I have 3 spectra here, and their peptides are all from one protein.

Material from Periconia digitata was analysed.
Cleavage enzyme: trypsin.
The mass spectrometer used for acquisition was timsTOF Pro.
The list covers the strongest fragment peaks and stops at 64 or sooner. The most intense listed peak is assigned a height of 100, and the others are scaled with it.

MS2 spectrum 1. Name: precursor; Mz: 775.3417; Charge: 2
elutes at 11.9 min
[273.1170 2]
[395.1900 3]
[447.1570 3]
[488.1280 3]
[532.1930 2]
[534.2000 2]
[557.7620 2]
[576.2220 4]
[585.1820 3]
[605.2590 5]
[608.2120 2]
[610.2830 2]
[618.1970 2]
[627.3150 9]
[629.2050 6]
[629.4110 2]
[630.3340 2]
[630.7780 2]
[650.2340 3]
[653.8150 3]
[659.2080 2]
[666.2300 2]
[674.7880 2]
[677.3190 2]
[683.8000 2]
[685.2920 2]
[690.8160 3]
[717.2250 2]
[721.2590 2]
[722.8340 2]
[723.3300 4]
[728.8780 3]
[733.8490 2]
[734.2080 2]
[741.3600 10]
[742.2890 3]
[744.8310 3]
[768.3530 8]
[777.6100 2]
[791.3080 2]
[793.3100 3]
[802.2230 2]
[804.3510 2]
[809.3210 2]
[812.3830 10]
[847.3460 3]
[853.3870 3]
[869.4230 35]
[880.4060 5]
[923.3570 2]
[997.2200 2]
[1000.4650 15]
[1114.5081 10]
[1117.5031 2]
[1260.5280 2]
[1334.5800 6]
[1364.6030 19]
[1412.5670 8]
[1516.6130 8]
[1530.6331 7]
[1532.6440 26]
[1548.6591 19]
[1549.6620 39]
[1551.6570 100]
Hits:
1. NASYNMGANGPNSPR | 0.99
Marked peaks:
[273.1170 2] "b3+"
[395.1900 3] "none"
[447.1570 3] "none"
[488.1280 3] "none"
[532.1930 2] "none"
[534.2000 2] "none"
[557.7620 2] "y11++"
[576.2220 4] "none"
[585.1820 3] "none"
[605.2590 5] "none"
[608.2120 2] "none"
[610.2830 2] "y6-NH3+"
[618.1970 2] "none"
[627.3150 9] "y6+"
[629.2050 6] "none"
[629.4110 2] "none"
[630.3340 2] "none"
[630.7780 2] "y12-NH3++"
[650.2340 3] "none"
[653.8150 3] "none"
[659.2080 2] "none"
[666.2300 2] "none"
[674.7880 2] "none"
[677.3190 2] "none"
[683.8000 2] "none"
[685.2920 2] "none"
[690.8160 3] "none"
[717.2250 2] "none"
[721.2590 2] "b7-NH3+"
[722.8340 2] "none"
[723.3300 4] "none"
[728.8780 3] "none"
[733.8490 2] "none"
[734.2080 2] "none"
[741.3600 10] "y7+"
[742.2890 3] "none"
[744.8310 3] "none"
[768.3530 8] "none"
[777.6100 2] "none"
[791.3080 2] "b8-H2O+"
[793.3100 3] "none"
[802.2230 2] "none"
[804.3510 2] "none"
[809.3210 2] "b8+"
[812.3830 10] "none"
[847.3460 3] "none"
[853.3870 3] "none"
[869.4230 35] "y9+"
[880.4060 5] "none"
[923.3570 2] "b9+"
[997.2200 2] "none"
[1000.4650 15] "y10+"
[1114.5081 10] "y11+"
[1117.5031 2] "none"
[1260.5280 2] "b13-H2O+"
[1334.5800 6] "none"
[1364.6030 19] "y13+"
[1412.5670 8] "none"
[1516.6130 8] "none"
[1530.6331 7] "none"
[1532.6440 26] "none"
[1548.6591 19] "none"
[1549.6620 39] "none"
[1551.6570 100] "none"

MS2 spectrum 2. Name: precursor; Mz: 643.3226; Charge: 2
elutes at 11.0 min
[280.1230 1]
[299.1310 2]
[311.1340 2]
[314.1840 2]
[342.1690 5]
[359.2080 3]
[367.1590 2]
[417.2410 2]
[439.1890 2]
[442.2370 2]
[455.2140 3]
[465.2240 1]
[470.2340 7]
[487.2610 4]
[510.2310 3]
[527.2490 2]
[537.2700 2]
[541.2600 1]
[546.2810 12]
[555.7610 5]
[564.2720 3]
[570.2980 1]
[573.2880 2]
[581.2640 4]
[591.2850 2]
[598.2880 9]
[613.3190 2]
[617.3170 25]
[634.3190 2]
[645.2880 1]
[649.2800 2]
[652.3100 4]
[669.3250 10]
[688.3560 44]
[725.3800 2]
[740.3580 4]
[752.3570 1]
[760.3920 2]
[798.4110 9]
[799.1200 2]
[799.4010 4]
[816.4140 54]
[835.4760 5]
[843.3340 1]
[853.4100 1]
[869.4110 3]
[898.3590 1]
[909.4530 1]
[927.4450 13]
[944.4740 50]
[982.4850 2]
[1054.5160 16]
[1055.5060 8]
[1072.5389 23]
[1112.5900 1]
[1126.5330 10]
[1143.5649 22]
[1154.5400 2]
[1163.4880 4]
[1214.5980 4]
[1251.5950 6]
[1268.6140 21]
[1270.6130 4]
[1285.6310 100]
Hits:
1. AAAQQQAAELER | 0.99
Marked peaks:
[280.1230 1] "none"
[299.1310 2] "none"
[311.1340 2] "none"
[314.1840 2] "none"
[342.1690 5] "b4+"
[359.2080 3] "none"
[367.1590 2] "none"
[417.2410 2] "y3+"
[439.1890 2] "none"
[442.2370 2] "a5+"
[455.2140 3] "none"
[465.2240 1] "none"
[470.2340 7] "b5+"
[487.2610 4] "none"
[510.2310 3] "none"
[527.2490 2] "none"
[537.2700 2] "none"
[541.2600 1] "none"
[546.2810 12] "y4+"
[555.7610 5] "none"
[564.2720 3] "none"
[570.2980 1] "a6+"
[573.2880 2] "none"
[581.2640 4] "b6-NH3+"
[591.2850 2] "none"
[598.2880 9] "b6+"
[613.3190 2] "none"
[617.3170 25] "y5+"
[634.3190 2] "parent-H2O++"
[645.2880 1] "none"
[649.2800 2] "none"
[652.3100 4] "none"
[669.3250 10] "b7+"
[688.3560 44] "y6+"
[725.3800 2] "none"
[740.3580 4] "b8+"
[752.3570 1] "none"
[760.3920 2] "none"
[798.4110 9] "y7-H2O+"
[799.1200 2] "none"
[799.4010 4] "none"
[816.4140 54] "y7+"
[835.4760 5] "none"
[843.3340 1] "none"
[853.4100 1] "none"
[869.4110 3] "b9+"
[898.3590 1] "none"
[909.4530 1] "none"
[927.4450 13] "y8-NH3+"
[944.4740 50] "y8+"
[982.4850 2] "b10+"
[1054.5160 16] "y9-H2O+"
[1055.5060 8] "y9-NH3+"
[1072.5389 23] "y9+"
[1112.5900 1] "none"
[1126.5330 10] "y10-NH3+"
[1143.5649 22] "y10+"
[1154.5400 2] "none"
[1163.4880 4] "none"
[1214.5980 4] "y11+"
[1251.5950 6] "none"
[1268.6140 21] "none"
[1270.6130 4] "none"
[1285.6310 100] "parent+"

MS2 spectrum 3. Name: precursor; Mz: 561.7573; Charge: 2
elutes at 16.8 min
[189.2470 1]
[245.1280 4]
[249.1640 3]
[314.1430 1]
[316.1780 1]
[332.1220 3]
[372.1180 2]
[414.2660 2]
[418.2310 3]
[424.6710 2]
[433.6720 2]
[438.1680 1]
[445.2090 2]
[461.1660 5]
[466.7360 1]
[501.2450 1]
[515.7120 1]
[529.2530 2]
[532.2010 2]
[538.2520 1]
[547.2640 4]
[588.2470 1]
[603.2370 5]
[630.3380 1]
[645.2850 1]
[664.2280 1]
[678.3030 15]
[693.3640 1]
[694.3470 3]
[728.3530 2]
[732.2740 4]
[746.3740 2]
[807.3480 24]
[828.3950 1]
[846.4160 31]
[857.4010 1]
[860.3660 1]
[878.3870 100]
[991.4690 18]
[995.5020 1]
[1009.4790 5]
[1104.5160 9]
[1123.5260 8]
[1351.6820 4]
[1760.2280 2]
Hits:
1. MIAEMEAAEK | 0.99
Marked peaks:
[189.2470 1] "none"
[245.1280 4] "b2+"
[249.1640 3] "none"
[314.1430 1] "none"
[316.1780 1] "none"
[332.1220 3] "int. AEM"
[372.1180 2] "none"
[414.2660 2] "none"
[418.2310 3] "y4+"
[424.6710 2] "none"
[433.6720 2] "none"
[438.1680 1] "none"
[445.2090 2] "b4+"
[461.1660 5] "int. AEME"
[466.7360 1] "none"
[501.2450 1] "none"
[515.7120 1] "none"
[529.2530 2] "y5-H2O+"
[532.2010 2] "none"
[538.2520 1] "none"
[547.2640 4] "y5+"
[588.2470 1] "none"
[603.2370 5] "none"
[630.3380 1] "none"
[645.2850 1] "none"
[664.2280 1] "none"
[678.3030 15] "y6+"
[693.3640 1] "none"
[694.3470 3] "none"
[728.3530 2] "none"
[732.2740 4] "none"
[746.3740 2] "none"
[807.3480 24] "y7+"
[828.3950 1] "none"
[846.4160 31] "none"
[857.4010 1] "none"
[860.3660 1] "y8-H2O+"
[878.3870 100] "y8+"
[991.4690 18] "y9+"
[995.5020 1] "none"
[1009.4790 5] "none"
[1104.5160 9] "none"
[1123.5260 8] "none"
[1351.6820 4] "none"
[1760.2280 2] "none"

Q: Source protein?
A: MIF4G domain-containing protein (PDIGIT_LOCUS13472, A0A9W4XYS2).

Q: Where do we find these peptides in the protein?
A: MIAEMEAAEK (604-613), NASYNMGANGPNSPR (895-909), AAAQQQAAELER (1236-1247).

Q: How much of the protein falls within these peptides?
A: 37 of the 1405 residues, or 3%.